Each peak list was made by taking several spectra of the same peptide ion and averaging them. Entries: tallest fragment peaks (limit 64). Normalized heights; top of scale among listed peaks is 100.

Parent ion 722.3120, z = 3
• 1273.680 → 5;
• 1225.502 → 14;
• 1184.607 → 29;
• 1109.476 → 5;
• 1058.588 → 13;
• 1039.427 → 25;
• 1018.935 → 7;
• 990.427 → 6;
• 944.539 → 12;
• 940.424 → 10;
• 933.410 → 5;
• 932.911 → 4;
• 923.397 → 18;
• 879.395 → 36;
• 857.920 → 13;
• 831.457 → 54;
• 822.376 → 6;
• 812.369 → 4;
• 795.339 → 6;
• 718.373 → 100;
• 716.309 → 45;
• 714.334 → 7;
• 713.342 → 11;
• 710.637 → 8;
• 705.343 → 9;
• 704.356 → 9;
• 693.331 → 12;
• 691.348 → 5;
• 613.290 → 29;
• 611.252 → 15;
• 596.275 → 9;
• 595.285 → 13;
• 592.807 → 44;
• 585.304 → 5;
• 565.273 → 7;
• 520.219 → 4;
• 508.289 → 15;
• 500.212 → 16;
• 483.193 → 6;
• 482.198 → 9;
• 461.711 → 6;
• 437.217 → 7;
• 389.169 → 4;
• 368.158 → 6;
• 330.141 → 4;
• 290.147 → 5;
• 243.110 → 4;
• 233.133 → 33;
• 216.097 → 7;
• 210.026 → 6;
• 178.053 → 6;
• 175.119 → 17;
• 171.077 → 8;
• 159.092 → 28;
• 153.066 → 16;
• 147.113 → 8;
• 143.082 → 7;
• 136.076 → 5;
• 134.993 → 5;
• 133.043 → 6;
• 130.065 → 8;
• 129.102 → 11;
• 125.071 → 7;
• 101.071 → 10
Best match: QGDGRNPSQWC[Carbamidomethyl]GEQQFDR
Certainty: firm
Elemental formula: C88H129N31O32S; Monoisotopic mass: 2163.9141 Da; Order not fixed by the main ion series: G4-S8
Matched peaks:
a1	101.071
C(cam) immonium	133.043
W immonium	159.092
y1	175.119
y2	290.147
y3	437.217
b9-18^2	461.711
y8^2	520.219
y4	565.273
b6-17	611.252
y5	693.331
precursor-18^3	716.309
b8-17	795.339
b8	812.369
y6	822.376
y7	879.395
b9-17	923.397
y15^2	932.911
y15^2 isotope	933.410
b9	940.424
y16^2	990.427
y17^2	1018.935
y8	1039.427
b10-17	1109.476
y9	1225.502

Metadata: The sample comes from Escherichia coli. These are HCD spectra.